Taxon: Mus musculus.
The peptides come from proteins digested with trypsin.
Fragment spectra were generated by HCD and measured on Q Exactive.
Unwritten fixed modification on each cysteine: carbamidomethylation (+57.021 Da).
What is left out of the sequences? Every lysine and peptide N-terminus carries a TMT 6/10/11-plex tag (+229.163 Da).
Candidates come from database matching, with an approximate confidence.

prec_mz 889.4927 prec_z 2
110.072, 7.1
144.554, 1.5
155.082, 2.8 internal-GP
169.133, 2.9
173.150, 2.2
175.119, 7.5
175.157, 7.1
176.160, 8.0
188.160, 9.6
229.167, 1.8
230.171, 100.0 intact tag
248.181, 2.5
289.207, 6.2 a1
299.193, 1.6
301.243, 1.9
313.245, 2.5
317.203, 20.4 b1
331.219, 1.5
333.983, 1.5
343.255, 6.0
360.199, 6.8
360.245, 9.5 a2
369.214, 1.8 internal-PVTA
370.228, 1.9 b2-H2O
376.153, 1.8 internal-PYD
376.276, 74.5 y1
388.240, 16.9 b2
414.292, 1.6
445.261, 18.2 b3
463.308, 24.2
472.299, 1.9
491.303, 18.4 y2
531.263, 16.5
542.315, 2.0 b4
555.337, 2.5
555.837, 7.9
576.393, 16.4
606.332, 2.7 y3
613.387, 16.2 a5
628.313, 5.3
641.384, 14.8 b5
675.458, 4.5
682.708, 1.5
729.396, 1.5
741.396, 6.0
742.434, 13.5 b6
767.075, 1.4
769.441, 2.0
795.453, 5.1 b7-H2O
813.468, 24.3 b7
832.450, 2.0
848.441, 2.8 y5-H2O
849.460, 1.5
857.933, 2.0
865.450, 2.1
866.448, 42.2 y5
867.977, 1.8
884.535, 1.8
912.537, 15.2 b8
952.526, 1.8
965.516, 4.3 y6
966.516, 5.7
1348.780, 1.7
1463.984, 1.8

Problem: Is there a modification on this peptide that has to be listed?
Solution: No, there is none to report.

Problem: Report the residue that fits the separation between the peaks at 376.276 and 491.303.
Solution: The spacing of 115.027 matches aspartate (D), whose residue mass is 115.027.

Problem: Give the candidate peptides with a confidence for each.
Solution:
- SAGPVTAVPYDDK | high, 99%

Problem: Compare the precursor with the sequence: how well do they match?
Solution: The error is +2.5 ppm, given a calculated m/z of 889.4905.